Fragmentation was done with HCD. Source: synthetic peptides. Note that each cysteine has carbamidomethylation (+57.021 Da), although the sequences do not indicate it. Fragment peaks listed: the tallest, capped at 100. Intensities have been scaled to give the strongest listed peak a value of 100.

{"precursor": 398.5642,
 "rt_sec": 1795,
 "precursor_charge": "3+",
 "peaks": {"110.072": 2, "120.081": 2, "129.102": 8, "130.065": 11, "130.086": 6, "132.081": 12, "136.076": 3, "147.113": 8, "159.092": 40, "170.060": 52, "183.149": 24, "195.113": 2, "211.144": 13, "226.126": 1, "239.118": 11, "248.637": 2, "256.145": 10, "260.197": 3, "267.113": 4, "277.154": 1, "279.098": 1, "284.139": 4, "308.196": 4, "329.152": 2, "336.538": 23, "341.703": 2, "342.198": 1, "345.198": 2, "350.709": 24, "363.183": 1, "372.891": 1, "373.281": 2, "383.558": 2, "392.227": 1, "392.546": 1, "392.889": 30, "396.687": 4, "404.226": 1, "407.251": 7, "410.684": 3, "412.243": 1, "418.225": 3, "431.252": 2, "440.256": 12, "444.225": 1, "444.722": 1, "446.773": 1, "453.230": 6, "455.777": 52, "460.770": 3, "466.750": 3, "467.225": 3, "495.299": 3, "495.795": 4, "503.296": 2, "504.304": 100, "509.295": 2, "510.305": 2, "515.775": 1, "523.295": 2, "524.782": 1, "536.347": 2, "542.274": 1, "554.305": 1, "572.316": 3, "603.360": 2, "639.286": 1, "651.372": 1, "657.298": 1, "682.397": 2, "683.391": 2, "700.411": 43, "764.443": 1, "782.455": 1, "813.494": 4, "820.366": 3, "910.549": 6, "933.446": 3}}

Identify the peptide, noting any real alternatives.
WPPLPTRQAK (prob. 0.99)

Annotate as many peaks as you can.
y1-H2O at 129.102; y1-NH3 at 130.086; y1 at 147.113; imm W at 159.092; internal PL-CO at 183.149; internal PP at 195.113; internal PL at 211.144; a2 at 256.145; b2 at 284.139; internal PPL at 308.196; y9^3 at 336.538; y6-H2O^2 at 341.703; y6-NH3^2 at 342.198; y6^2 at 350.709; b3-H2O at 363.183; precursor-NH3^3 at 392.889; y7^2 at 407.251; y8-H2O^2 at 446.773; y8^2 at 455.777; y9-H2O^2 at 495.299; y9-NH3^2 at 495.795; y9^2 at 504.304; b9-NH3^2 at 515.775; internal PTRQA at 554.305; y5 at 603.360; y6-H2O at 682.397; y6 at 700.411; y7 at 813.494; y8 at 910.549